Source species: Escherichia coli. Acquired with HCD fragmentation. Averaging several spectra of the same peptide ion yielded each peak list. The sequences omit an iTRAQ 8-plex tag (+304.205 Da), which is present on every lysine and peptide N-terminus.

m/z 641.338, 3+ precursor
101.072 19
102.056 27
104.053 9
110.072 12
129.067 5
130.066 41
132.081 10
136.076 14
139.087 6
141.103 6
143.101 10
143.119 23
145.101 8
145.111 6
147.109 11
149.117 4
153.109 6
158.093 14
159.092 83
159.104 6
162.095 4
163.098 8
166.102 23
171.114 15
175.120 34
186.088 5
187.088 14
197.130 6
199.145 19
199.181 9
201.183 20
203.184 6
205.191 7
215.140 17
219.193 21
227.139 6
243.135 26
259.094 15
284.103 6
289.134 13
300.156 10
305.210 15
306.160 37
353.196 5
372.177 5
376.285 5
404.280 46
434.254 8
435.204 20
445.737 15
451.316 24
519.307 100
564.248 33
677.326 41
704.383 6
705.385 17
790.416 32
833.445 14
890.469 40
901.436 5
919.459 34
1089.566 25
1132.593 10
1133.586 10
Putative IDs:
  VDWQGLEIIEEMR (prob. 99%)
Formula: C78[13C]7H136N21[15N]O26S
Intensity explained: 69%
Backbone bonds with an ion: 12 of 12
Protein: Lipid A biosynthesis myristoyltransferase (lpxM, P24205)
Location: 115-127
Species: Escherichia coli
Ion assignments:
101.072 19 imm(Q)
102.056 27 imm(E)
104.053 9 imm(M)
110.072 12 n/a
129.067 5 n/a
130.066 41 n/a
132.081 10 n/a
136.076 14 n/a
139.087 6 n/a
141.103 6 n/a
143.101 10 n/a
143.119 23 GL-CO internal
145.101 8 n/a
145.111 6 n/a
147.109 11 n/a
149.117 4 n/a
153.109 6 n/a
158.093 14 y_1-NH3
159.092 83 imm(W)
159.104 6 n/a
162.095 4 n/a
163.098 8 n/a
166.102 23 n/a
171.114 15 GL internal
175.120 34 y_1
186.088 5 QG internal
187.088 14 n/a
197.130 6 n/a
199.145 19 n/a
199.181 9 n/a
201.183 20 n/a
203.184 6 n/a
205.191 7 n/a
215.140 17 LE-CO internal
219.193 21 n/a
227.139 6 n/a
243.135 26 LE internal
259.094 15 EE internal
284.103 6 n/a
289.134 13 y_2-NH3
300.156 10 GLE internal
305.210 15 tag ion
306.160 37 y_2
353.196 5 n/a
372.177 5 IEE internal
376.285 5 a_1
404.280 46 b_1
434.254 8 n/a
435.204 20 y_3
445.737 15 n/a
451.316 24 n/a
519.307 100 b_2
564.248 33 y_4
677.326 41 y_5
704.383 6 n/a
705.385 17 b_3
790.416 32 y_6
833.445 14 b_4
890.469 40 b_5
901.436 5 y_7-H2O
919.459 34 y_7
1089.566 25 y_9
1132.593 10 b_7
1133.586 10 b_7+i